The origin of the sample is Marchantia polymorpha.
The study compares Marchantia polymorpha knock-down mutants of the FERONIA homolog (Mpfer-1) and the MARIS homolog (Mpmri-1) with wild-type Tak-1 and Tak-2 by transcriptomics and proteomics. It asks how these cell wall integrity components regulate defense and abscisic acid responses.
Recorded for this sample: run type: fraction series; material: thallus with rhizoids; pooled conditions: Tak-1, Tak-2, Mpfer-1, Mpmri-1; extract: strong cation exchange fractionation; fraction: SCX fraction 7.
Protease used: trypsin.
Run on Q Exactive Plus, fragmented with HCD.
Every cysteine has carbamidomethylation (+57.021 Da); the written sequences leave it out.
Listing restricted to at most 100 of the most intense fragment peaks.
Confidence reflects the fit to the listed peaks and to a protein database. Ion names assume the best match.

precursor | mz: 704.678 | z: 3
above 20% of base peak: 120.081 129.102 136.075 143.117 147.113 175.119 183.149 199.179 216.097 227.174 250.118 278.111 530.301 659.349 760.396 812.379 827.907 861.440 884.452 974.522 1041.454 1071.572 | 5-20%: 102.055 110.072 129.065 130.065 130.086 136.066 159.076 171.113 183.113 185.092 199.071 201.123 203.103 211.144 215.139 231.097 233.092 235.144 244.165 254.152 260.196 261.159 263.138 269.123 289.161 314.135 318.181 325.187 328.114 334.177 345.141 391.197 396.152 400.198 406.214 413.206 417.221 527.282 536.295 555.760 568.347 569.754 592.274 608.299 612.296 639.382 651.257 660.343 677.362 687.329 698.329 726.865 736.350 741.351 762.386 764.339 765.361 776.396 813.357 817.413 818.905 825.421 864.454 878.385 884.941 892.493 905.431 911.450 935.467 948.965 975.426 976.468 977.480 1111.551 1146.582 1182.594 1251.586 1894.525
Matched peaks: y1+ 175.12; y2+ 289.16; y3+ 417.22; y4+ 530.30; y5+ 659.35; y6+ 760.40; y7+ 861.44; y8+ 974.52; y9+ 1071.57; y9++ 536.30; b2+ 278.11; b3+ 391.20; b7+ 878.39; b8+ 1041.45; b9++ 569.75; b10+ 1251.59; y3-NH3+ 400.20; y9-H2O++ 527.28; a2+ 250.12; Imm-E 102.06; Imm-Y 136.08
Sequences that fit:
#1 NYIDKDEYPITTELQNR (0.99)
Chemical formula: C92H142N24O33
Calculated mass: 2111.0171 Da
Share of listed intensity explained: 38%
Bond coverage: 12 of 16
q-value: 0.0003
Observed mass: 2111.012 Da
Order not fixed by the main ion series: N1-Y2, D4-E7